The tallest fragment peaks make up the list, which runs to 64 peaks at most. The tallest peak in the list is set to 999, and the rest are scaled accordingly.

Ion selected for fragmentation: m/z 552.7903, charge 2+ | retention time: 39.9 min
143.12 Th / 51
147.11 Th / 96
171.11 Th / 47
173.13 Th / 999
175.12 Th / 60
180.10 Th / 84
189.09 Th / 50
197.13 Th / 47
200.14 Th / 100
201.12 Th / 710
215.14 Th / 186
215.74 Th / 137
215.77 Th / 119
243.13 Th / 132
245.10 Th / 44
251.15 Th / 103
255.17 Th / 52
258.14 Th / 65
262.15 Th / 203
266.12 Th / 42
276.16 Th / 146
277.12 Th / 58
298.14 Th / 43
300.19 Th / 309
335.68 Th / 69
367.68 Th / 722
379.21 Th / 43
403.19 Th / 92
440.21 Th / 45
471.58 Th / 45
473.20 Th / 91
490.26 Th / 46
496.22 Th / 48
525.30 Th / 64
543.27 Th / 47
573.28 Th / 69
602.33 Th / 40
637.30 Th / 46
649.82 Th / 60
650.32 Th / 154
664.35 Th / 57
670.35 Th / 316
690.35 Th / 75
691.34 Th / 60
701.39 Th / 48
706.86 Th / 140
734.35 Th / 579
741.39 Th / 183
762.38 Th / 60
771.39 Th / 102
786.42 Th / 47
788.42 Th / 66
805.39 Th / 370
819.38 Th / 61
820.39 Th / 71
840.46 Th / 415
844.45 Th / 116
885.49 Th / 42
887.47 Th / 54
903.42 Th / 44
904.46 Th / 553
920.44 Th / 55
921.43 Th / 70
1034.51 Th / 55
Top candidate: TVVAPM(ox)LDSR
Estimated confidence: secure, 99%
Calculated monoisotopic mass: 1103.5645 Da
Precursor mass error: +1.4 ppm
Share of listed intensity explained: 63%
Bond coverage: 7 of 9
Protein: Procollagen galactosyltransferase 1 (COLGALT1, A5PK45)
Residues: 187-196
Protein's organism: Bos taurus
Measured neutral mass: 1103.566 Da
Residues the ladder does not order: T1-V2, L7-D8
Annotation:
143.12 Th / 51 (int VA-CO)
147.11 Th / 96 (?)
171.11 Th / 47 (int VA)
173.13 Th / 999 (a(2)+)
175.12 Th / 60 (y(1)+)
180.10 Th / 84 (?)
189.09 Th / 50 (?)
197.13 Th / 47 (?)
200.14 Th / 100 (?)
201.12 Th / 710 (b(2)+)
215.14 Th / 186 (?)
215.74 Th / 137 (?)
215.77 Th / 119 (?)
243.13 Th / 132 (?)
245.10 Th / 44 (int PM(ox))
251.15 Th / 103 (?)
255.17 Th / 52 (?)
258.14 Th / 65 (?)
262.15 Th / 203 (y(2)+)
266.12 Th / 42 (?)
276.16 Th / 146 (?)
277.12 Th / 58 (?)
298.14 Th / 43 (?)
300.19 Th / 309 (b(3)+)
335.68 Th / 69 (y(6)-CH4SO++)
367.68 Th / 722 (y(6)++)
379.21 Th / 43 (?)
403.19 Th / 92 (?)
440.21 Th / 45 (?)
471.58 Th / 45 (?)
473.20 Th / 91 (int PM(ox)LD)
490.26 Th / 46 (y(4)+)
496.22 Th / 48 (?)
525.30 Th / 64 (?)
543.27 Th / 47 (?)
573.28 Th / 69 (?)
602.33 Th / 40 (?)
637.30 Th / 46 (y(5)+)
649.82 Th / 60 (?)
650.32 Th / 154 (?)
664.35 Th / 57 (?)
670.35 Th / 316 (y(6)-CH4SO+)
690.35 Th / 75 (?)
691.34 Th / 60 (?)
701.39 Th / 48 (?)
706.86 Th / 140 (?)
734.35 Th / 579 (y(6)+)
741.39 Th / 183 (y(7)-CH4SO+)
762.38 Th / 60 (?)
771.39 Th / 102 (?)
786.42 Th / 47 (?)
788.42 Th / 66 (?)
805.39 Th / 370 (y(7)+)
819.38 Th / 61 (?)
820.39 Th / 71 (?)
840.46 Th / 415 (y(8)-CH4SO+)
844.45 Th / 116 (?)
885.49 Th / 42 (?)
887.47 Th / 54 (?)
903.42 Th / 44 (?)
904.46 Th / 553 (y(8)+)
920.44 Th / 55 (?)
921.43 Th / 70 (?)
1034.51 Th / 55 (?)

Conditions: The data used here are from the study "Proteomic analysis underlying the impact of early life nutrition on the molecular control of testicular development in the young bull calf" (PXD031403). The sample derives from Bos taurus. Recorded for this sample: material: testes parenchyma. Protease used: trypsin. Peptides were fragmented with HCD and the spectra were recorded on Q Exactive.